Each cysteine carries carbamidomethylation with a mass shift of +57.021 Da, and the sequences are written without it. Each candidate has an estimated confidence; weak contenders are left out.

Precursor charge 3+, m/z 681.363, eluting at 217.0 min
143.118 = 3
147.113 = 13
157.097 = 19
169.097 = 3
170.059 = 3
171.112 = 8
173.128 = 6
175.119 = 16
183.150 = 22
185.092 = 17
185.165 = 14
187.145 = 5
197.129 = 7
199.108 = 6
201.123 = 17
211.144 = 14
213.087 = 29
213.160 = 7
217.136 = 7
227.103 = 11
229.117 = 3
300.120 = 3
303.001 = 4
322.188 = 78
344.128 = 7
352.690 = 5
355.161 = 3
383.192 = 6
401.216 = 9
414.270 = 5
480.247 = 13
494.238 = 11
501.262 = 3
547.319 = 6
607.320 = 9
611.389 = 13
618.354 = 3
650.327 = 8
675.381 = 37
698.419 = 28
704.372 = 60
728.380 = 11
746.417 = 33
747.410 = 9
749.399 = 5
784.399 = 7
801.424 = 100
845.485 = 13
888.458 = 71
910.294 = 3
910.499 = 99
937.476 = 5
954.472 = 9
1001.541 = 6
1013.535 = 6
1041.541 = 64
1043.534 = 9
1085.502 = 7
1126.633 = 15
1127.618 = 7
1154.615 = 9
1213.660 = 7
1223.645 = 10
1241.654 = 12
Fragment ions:
143.118,internal LG-CO
157.097,internal SP-CO
171.112,internal LG
173.128,internal LS-CO
175.119,y(1)
183.150,internal PL-CO
185.092,internal SP
201.123,internal LS
211.144,internal PL
213.087,internal PD
229.117,internal DI
300.120,internal SPD
322.188,y(2)
344.128,internal PDM
352.690,y(6)^2+
383.192,internal PLGD
401.216,y(7)^2+
480.247,internal PPLGD
494.238,y(4)
607.320,y(5)
611.389,b(5)
698.419,b(6)
704.372,y(6)
784.399,y(7)-NH3
801.424,y(7)
888.458,y(8)
910.499,b(8)
1001.541,y(9)
1041.541,b(9)
1126.633,a(10)
1154.615,b(10)
1213.660,a(11)
1223.645,b(11)-H2O
1241.654,b(11)
Rank 1: LRDILSPDMISPPLGDFR
Match confidence: 99%
Chemical formula: C91H148N24O27S
Matched intensity: 75%
Bond coverage: 11 of 17
Protein: Cdc42 effector protein 3 (CDC42EP3, Q9UKI2)
Position in protein: 22-39
Taxon: Homo sapiens

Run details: Sample source (organism): Homo sapiens. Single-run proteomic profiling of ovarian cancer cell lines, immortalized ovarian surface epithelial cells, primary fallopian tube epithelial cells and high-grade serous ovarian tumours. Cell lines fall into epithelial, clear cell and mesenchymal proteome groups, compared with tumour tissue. Proteins were cut into peptides with trypsin. Fragmentation: HCD.